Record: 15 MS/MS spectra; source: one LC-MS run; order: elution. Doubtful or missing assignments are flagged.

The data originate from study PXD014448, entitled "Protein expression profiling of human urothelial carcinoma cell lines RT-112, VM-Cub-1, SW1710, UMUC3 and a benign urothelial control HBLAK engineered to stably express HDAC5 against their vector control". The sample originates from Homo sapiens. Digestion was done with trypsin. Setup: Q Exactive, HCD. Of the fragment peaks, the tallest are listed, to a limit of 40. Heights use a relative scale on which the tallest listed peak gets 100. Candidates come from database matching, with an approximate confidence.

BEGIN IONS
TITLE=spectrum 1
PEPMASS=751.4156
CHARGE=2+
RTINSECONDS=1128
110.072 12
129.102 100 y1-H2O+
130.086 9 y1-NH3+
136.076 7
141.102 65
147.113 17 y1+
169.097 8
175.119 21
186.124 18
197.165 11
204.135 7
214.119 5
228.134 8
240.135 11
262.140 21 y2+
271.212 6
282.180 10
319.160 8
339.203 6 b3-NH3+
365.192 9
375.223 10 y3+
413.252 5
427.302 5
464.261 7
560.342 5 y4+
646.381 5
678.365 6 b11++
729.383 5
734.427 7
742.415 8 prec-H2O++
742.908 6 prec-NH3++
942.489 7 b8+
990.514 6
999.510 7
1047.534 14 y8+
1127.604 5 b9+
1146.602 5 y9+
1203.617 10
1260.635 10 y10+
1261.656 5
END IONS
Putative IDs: {"KLNVTEQEK[+57.0215]IDK": "45%", "[+57.0215]-KLNVTEQEKIDK": "15%", "K[+57.0215]LNVTEQEKIDK": "15%", "none of these": "25%"}
Localization is not certain.

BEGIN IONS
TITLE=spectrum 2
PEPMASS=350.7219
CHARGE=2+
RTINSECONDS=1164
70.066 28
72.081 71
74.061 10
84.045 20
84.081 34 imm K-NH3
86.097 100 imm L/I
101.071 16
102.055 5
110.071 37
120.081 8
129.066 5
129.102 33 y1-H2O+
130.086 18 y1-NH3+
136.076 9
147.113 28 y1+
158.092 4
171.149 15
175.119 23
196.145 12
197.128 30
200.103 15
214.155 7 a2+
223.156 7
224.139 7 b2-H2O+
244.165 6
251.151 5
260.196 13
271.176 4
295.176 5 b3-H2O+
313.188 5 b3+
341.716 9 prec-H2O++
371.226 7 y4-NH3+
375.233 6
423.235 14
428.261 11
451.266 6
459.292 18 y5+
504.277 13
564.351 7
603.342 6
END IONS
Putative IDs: {"[+57.0215]-LAAAIGK": "40%", "GAAIIQK": "10%", "none of these": "50%"}
The evidence is split between these peptides.

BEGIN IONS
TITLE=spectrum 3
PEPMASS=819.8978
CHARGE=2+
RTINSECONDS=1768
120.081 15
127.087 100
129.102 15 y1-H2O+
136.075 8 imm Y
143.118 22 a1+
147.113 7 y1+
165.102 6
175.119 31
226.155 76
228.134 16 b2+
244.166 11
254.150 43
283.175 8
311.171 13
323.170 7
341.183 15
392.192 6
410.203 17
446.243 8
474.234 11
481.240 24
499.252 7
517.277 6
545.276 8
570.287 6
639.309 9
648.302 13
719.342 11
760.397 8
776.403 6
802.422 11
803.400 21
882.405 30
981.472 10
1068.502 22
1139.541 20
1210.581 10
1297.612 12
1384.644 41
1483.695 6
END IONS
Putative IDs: {"[+57.0215]-IGYSSPQTLADQSSK": "30%", "M[+15.9949]AAMAVGGAGGSRVSSGR via the M+1 peak": "15%", "none of these": "55%"}
The evidence is split between these peptides.

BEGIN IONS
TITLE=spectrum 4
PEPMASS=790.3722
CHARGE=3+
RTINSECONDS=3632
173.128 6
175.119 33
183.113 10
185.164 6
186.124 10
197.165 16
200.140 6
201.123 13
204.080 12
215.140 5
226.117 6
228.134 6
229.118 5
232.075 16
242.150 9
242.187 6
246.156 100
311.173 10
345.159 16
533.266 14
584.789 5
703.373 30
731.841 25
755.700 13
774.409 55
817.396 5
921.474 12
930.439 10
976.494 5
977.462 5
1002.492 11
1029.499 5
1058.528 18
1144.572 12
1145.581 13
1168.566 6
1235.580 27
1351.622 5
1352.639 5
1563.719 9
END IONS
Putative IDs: unassigned

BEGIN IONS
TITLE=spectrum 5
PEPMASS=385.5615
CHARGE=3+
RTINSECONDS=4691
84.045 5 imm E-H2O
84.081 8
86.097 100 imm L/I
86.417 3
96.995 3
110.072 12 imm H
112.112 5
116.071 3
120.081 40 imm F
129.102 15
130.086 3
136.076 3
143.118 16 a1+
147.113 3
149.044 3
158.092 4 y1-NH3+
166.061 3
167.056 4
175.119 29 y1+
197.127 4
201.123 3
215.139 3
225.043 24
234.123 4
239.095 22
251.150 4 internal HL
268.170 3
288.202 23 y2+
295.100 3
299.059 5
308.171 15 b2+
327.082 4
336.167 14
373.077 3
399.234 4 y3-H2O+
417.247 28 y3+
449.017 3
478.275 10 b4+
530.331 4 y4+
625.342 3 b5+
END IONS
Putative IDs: {"[+57.0215]-LHLGFIEIR": "55%", "LH[+57.0215]LGFIEIR": "15%", "none of these": "30%"}
Localization is not certain.

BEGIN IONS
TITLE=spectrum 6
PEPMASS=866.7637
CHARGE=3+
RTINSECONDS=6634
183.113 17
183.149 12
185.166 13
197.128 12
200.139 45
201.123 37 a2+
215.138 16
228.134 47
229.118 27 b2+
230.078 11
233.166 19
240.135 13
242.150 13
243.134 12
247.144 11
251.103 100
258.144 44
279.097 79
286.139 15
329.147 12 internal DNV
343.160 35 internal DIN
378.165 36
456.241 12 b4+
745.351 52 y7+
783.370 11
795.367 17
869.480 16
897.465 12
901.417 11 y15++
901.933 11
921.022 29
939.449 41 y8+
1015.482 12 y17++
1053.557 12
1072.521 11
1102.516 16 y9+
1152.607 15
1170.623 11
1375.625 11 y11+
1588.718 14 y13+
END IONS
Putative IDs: {"LDINLLDNVVNC[+57.0215]LYH[+57.0215]GEGAQQR": "40%", "none of these": "60%"}

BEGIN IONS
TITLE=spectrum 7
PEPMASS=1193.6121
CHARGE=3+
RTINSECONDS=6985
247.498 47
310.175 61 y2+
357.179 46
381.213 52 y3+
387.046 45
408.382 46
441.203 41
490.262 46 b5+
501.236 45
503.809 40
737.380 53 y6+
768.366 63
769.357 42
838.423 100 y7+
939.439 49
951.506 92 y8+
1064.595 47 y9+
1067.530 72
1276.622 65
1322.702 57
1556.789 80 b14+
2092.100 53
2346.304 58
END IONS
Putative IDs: {"GYVGLIWPHSGEIFPTSSSLQQELITNELAYK via the M+1 peak": "85%", "none of these": "15%"}
Chemical formula: C165H249N39O50
Intensity explained: 41%
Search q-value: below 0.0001
Species: Homo sapiens
Order not fixed by the main ion series: G1-L5, I6-F14, P15-E23, N27-L29, Y31-K32

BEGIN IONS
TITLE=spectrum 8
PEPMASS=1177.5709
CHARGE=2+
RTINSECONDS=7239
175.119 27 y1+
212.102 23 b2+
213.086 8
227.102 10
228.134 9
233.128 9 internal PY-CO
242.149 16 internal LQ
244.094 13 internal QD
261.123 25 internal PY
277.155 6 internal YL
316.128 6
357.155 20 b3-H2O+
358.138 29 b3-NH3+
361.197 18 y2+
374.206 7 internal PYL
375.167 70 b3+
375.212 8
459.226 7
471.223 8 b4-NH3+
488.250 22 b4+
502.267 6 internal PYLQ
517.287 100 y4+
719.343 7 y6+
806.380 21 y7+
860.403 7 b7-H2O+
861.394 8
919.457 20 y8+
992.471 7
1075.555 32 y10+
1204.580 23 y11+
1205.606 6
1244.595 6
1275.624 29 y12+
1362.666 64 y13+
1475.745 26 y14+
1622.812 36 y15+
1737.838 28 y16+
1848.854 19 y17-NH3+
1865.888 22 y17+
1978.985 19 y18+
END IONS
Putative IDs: {"NPYLQDFLSAEGVLSSDGVWR via the M+1 peak": "90%"}
Chemical formula: C106H157N27O34
Intensity explained: 91%
Species: Homo sapiens
Order not fixed by the main ion series: N1-P2, G12-V13, S16-D17, G18-V19

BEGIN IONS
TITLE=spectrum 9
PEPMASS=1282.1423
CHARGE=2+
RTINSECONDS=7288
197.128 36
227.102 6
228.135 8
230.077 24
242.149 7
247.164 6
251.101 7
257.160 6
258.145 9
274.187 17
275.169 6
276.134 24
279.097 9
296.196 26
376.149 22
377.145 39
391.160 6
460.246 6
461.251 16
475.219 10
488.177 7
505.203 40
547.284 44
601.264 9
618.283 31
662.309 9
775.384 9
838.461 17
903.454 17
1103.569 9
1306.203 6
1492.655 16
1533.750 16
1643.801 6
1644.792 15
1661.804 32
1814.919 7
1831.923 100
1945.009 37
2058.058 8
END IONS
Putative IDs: no peptide assigned

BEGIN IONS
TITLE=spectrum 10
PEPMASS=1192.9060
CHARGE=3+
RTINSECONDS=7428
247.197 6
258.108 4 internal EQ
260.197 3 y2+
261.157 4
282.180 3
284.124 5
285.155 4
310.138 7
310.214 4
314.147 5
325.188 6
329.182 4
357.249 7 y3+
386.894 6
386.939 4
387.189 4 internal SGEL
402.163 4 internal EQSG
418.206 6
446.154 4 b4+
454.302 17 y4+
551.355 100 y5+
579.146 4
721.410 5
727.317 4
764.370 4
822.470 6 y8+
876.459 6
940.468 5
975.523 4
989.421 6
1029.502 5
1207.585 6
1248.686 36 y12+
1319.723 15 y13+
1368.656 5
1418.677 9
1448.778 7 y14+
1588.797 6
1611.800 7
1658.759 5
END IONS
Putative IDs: {"DSDQFEWVTIEQSGELVYEAPETVAAEPPPIK via the M+2 peak": "60%", "DSDQFEWVTIEQ[+0.9840]SGELVYEAPETVAAEPPPIK via the M+1 peak": "25%"}
The extra dalton could be deamidation or an isotope peak.
Species: Homo sapiens

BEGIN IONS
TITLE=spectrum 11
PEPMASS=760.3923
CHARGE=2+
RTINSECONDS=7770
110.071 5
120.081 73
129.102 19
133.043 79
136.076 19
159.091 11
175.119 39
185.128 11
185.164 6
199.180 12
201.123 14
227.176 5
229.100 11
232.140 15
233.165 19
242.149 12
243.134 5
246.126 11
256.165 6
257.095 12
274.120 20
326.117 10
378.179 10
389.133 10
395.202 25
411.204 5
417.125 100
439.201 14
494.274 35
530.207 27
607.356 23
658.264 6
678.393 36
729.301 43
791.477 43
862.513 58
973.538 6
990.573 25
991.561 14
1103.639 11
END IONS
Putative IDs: unassigned

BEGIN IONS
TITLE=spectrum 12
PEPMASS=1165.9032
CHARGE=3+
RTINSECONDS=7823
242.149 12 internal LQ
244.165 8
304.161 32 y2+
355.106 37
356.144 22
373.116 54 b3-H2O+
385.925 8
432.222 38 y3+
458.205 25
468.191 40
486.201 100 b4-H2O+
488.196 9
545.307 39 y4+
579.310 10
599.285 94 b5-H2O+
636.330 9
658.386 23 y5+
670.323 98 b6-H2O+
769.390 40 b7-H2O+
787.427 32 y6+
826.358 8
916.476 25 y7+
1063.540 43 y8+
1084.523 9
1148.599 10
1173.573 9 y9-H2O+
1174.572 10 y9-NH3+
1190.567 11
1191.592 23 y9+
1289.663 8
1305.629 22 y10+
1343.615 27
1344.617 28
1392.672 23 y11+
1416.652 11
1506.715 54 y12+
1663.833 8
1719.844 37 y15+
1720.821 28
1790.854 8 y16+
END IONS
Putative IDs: {"C[+57.0215]Q[+0.9840]TLLAVLQTSSTGNEAGGVNSNQFEELLQER via the M+1 peak": "50%", "C[+57.0215]QTLLAVLQTSSTGNEAGGVNSNQFEELLQER via the M+2 peak": "30%", "QC[+57.0215]TLLAVLQTSSTGNEAGGVNSNQFEELLQER via the M+2 peak": "10%"}

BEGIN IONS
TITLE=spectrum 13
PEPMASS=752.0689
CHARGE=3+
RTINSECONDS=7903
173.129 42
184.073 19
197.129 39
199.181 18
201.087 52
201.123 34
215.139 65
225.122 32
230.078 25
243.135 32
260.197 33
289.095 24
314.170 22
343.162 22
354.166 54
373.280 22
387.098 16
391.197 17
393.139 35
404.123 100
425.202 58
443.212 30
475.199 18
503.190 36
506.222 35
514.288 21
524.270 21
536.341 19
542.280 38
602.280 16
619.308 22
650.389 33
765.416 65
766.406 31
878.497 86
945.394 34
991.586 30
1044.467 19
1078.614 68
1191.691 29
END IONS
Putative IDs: no peptide assigned

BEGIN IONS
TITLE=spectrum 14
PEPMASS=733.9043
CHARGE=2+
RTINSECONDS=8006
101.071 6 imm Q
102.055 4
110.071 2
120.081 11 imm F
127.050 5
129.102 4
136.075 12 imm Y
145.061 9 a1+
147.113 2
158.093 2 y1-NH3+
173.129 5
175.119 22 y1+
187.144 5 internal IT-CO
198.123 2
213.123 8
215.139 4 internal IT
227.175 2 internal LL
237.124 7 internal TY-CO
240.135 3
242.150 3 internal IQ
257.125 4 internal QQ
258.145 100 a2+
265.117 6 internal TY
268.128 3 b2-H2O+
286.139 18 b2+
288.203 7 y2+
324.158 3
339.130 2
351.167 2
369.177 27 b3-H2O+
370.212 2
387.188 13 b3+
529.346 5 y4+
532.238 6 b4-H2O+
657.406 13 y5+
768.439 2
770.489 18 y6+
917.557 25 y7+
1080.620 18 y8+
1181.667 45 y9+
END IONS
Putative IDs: {"[+57.0215]-DITYFIQQLLR": "60%", "none of these": "40%"}

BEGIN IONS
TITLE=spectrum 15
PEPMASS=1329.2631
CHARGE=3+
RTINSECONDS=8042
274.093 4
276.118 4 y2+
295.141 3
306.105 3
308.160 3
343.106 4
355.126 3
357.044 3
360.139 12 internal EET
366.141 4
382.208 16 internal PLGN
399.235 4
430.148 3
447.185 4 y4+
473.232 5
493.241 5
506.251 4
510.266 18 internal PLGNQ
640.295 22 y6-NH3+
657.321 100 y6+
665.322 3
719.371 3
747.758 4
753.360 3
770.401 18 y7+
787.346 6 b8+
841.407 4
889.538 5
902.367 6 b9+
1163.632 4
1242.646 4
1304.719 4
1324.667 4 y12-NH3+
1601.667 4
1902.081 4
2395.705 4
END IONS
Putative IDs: {"GGVDTDELDSNVDDWEEETIEFFVTEEIIPLGNQE via the M+2 peak": "50%", "GGVDTDELDSN[+0.9840]VDDWEEETIEFFVTEEIIPLGNQE via the M+1 peak": "10%", "none of these": "40%"}
The extra dalton could be deamidation or an isotope peak.